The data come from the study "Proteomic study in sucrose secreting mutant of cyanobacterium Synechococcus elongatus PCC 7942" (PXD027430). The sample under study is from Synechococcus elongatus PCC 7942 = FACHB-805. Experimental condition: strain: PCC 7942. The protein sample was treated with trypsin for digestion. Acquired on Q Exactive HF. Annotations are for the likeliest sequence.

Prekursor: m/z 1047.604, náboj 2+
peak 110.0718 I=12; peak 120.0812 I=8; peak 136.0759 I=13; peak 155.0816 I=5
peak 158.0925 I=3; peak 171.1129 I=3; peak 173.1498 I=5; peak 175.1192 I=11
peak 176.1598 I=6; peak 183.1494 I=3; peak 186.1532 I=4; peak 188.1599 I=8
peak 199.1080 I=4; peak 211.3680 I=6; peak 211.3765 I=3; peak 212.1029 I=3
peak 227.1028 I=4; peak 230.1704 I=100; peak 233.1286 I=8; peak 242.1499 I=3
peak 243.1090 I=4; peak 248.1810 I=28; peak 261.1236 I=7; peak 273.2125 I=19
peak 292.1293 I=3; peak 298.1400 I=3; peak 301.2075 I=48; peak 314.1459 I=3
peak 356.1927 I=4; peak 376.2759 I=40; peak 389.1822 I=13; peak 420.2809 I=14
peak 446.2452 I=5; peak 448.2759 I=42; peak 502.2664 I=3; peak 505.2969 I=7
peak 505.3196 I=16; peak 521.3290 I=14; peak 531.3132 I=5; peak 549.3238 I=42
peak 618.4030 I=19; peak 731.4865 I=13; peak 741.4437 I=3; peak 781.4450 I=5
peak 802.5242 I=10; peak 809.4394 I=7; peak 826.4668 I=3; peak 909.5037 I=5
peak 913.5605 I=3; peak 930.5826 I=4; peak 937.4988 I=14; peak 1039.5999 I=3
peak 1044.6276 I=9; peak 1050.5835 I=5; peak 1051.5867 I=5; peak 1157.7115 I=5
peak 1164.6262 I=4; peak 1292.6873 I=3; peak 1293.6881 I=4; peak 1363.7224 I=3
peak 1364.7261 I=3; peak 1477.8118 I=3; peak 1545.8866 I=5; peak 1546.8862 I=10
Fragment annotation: y1 +K[TMT6plex] at 376.2759; y2 +E at 505.3196; y3 +L at 618.4030; y4 +L at 731.4865; y5 +A at 802.5242; y6 +Q at 930.5826; y7 +N at 1044.6276; y8 +L at 1157.7115; y11 +PYQ at 1545.8866; b1 +[TMT6plex]-A at 301.2075; b2 +F at 448.2759; b3 +T at 549.3238; b5 +PY at 809.4394; b6 +Q at 937.4988; b7 +L at 1050.5835; b8 +N at 1164.6262; b9 +Q at 1292.6873; b10 +A at 1363.7224; y6-NH3 at 913.5605; b3-H2O at 531.3132; a1 at 273.2125; a2 at 420.2809; a3 at 521.3290; a5 at 781.4450; a6 at 909.5037; TP-CO internal at 171.1129; TP internal at 199.1080; PY-CO internal at 233.1286; QL internal at 242.1499; NQ internal at 243.1090; PY internal at 261.1236; YQ internal at 292.1293; NQA internal at 314.1459; QLN internal at 356.1927; PYQ internal at 389.1822; PYQL internal at 502.2664; imm. F at 120.0812; imm. Y at 136.0759; cleaved tag at 230.1704; b7 M+1 at 1051.5867; b9 M+1 at 1293.6881; b10 M+1 at 1364.7261
Assignment: [TMT6plex]-AFTPYQLNQALLEK[TMT6plex]
Confidence in the match: high
Chemical formula: C92[13C]8H158N20[15N]2O26
Calculated monoisotopic mass: 2093.1927 Da
Explained intensity: 80%
Backbone bonds with an ion: 12 of 13
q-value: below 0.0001
Protein: Ornithine carbamoyltransferase (argF, Q935Y4)
Protein positions: 239-252
Species: Synechococcus elongatus
Residues the ladder does not order: P4-Y5